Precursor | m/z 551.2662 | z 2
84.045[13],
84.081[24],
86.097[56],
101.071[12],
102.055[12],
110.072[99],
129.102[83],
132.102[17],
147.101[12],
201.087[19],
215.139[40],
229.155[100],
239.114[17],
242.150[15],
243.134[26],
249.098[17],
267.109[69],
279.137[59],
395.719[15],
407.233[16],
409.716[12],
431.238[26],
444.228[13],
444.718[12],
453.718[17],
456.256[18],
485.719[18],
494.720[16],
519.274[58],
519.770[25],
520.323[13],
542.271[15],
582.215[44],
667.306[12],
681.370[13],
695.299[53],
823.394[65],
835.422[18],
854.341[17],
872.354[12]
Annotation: imm. E-18 84.045, imm. K-17 84.081, imm. L/I 86.097, imm. E 102.055, imm. H 110.072, y_1 132.102, int(EA) 201.087, y_2-64 215.139, a_2 239.114, b_2-18 249.098, b_2 267.109, y_2 279.137, y_3 407.233, b_8(2+) 485.719, b_5 582.215, a_6 667.306, b_6 695.299, b_7 823.394, y_7 835.422
Call: HEAEDLKM(ox)L
Confidence in the match: 0.99
Molecular formula: C46H76N12O17S
Theoretical neutral mass: 1100.5172 Da
Matched intensity: 56%
Bonds covered: 5 of 8
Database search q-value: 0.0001
From protein: TIMELESS-interacting protein (TIPIN, Q9BVW5)
Protein's organism: Homo sapiens
Order not fixed by the main ion series: H1-E2, A3-D5

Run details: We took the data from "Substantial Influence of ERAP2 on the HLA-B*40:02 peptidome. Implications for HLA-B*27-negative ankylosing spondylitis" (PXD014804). Species sampled: Homo sapiens. The study asks how the aminopeptidase ERAP2 shapes the peptide repertoire presented by HLA-B*40:02, an MHC class I allele linked to ankylosing spondylitis. HLA-B*40:02-bound peptides from wild-type and CRISPR ERAP2-knockout C1R-B*40:02 transfectant cells were compared by label-free quantitative LC-MS/MS, with three independent preparations per cell line. Sample conditions: strain: HMy2.C1R transfected with HLA-B*40:02; material: B lymphoblastoid cells; extract: HLA class I-bound peptides (W6/32 immunoaffinity, acid elution). The peptides were analyzed without enzymatic digestion. The instrument in this experiment was Q Exactive; ions were fragmented by HCD.